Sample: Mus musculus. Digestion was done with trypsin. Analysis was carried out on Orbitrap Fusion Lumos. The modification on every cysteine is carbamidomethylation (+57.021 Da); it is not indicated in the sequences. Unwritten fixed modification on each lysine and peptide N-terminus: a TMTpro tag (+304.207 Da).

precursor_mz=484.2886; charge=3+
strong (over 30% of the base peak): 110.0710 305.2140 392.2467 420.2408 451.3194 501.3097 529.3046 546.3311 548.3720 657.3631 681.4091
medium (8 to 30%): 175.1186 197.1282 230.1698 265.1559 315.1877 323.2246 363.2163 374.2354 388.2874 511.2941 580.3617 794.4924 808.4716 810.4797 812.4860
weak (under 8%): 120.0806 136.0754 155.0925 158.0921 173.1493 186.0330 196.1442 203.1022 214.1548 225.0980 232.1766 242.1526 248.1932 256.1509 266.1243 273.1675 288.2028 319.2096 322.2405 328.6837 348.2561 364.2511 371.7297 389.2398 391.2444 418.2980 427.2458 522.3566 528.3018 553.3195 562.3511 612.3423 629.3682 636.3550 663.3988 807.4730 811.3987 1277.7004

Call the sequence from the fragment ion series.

The precursor at m/z 484.2886, charge 3+, has a neutral mass of 1449.844 Da.

Start at 19.018 (water plus a proton) and follow the y series from the C-terminus:
y1 451.3194: +432.3016 = K(+304.21)
y2 580.3617: +129.0423 = E
y3 681.4091: +101.0474 = T
y4 794.4924: +113.0833 = L/I
What remains between the final y ion and the whole peptide (MH+)? 656.36 = an unread stretch

In the b series, reading runs from the N-terminus and begins at a proton (1.007):
b1 392.2467: +391.2394 = S with the terminal +304.21
b2 529.3046: +137.0579 = H
b3 657.3631: +128.0585 = Q

We match the spectrum to SHQITEK, calculated mass 1449.844 Da. Telling L from I takes more than these masses.

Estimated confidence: 99%
Peak annotations:
* 110.0710 = imm H
* 256.1509 = b2-H2O++
* 265.1559 = b2++
* 266.1243 = internal-HQ
* 305.2140 = intact tag
* 364.2511 = a1
* 389.2398 = y4-NH3++
* 392.2467 = b1
* 427.2458 = b5-H2O++
* 451.3194 = y1
* 501.3097 = a2
* 511.2941 = b2-H2O
* 529.3046 = b2
* 562.3511 = y2-H2O
* 580.3617 = y2
* 629.3682 = a3
* 657.3631 = b3
* 663.3988 = y3-H2O
* 681.4091 = y3
* 794.4924 = y4